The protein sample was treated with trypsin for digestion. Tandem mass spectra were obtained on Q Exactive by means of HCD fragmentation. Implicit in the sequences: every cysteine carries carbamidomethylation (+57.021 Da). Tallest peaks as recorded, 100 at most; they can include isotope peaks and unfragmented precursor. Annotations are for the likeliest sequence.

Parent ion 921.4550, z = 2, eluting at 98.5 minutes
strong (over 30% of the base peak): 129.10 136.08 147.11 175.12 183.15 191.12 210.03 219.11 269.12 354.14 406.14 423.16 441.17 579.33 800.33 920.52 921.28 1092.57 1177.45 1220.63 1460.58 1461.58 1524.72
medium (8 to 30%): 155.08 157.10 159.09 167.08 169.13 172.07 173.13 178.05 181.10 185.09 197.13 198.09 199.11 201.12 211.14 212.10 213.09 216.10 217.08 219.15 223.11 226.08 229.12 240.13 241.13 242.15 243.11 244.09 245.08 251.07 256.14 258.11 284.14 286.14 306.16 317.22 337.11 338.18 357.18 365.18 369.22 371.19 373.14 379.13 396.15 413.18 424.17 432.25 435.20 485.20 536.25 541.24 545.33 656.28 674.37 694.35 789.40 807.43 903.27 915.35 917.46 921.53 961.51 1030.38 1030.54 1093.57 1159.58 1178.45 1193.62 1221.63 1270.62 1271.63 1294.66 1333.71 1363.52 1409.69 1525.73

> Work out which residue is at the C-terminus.
Residue: arginine (R).

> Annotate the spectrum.
| m/z | ion |
|---|---|
| 136.08 | imm Y |
| 175.12 | y(1) |
| 191.12 | a(2) |
| 219.11 | b(2) |
| 286.14 | internal-GDL |
| 338.18 | y(2) |
| 357.18 | internal-LDQ |
| 579.33 | y(4) |
| 694.35 | y(5) |
| 807.43 | y(6) |
| 1092.57 | y(9) |
| 1093.57 | y(9) M+1 |
| 1193.62 | y(10) |
| 1294.66 | y(11) |
| 1409.69 | y(12) |
| 1524.72 | y(13) |
| 1525.73 | y(13) M+1 |

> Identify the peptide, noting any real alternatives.
AFVDDTTGDLLDQLYR
Posterior probability: 0.99
Alternative assignments: -

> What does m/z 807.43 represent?
m/z 807.43 represents y(6), namely the last 6 residues (LDQLYR), charge 1+.

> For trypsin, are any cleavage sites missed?
No missed cleavages.

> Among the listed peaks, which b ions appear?
b2.

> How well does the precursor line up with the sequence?
The calculated value is m/z 921.4494, and the resulting error is +6.0 ppm.